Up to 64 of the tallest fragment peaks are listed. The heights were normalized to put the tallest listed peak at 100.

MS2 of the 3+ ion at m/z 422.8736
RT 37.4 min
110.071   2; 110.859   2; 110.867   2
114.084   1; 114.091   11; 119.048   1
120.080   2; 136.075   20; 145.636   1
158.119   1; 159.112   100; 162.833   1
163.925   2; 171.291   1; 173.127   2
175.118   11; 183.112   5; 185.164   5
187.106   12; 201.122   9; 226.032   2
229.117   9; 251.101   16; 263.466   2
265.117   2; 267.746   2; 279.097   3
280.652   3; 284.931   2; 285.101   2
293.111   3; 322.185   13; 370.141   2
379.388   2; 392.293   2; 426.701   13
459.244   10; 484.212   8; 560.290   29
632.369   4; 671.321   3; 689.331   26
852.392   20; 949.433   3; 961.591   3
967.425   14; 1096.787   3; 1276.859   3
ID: SVIDYQ(deam)THFR
How sure: very high, 99%
Mods: deamidation on Q6 | Monoisotopic mass: 1265.6041 Da | Share of listed intensity explained: 83% | Backbone bonds with an ion: 8 of 9 | Protein match: Transmembrane emp24 domain-containing protein 7 (TMED7, Q9Y3B3) | Protein's organism: Homo sapiens | Precursor neutral mass: 1265.599 Da | Residues whose order the peaks leave open: S1-V2
Peak annotations: 175.118 (y1+), 322.185 (y2+), 459.244 (y3+), 560.290 (y4+), 280.652 (y4++), 689.331 (y5+), 852.392 (y6+), 426.701 (y6++), 967.425 (y7+), 484.212 (y7++), 187.106 (b2+), 671.321 (y5-H2O+), 159.112 (a2+), 201.122 (internal-ID-CO), 229.117 (internal-ID), 251.101 (internal-DY-CO), 265.117 (internal-YQ(deam)-CO), 279.097 (internal-DY), 293.111 (internal-YQ(deam)), 110.071 (Imm-H), 120.080 (Imm-F), 136.075 (Imm-Y)

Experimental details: The specimen is from Homo sapiens. The sample was digested using trypsin. These are HCD spectra.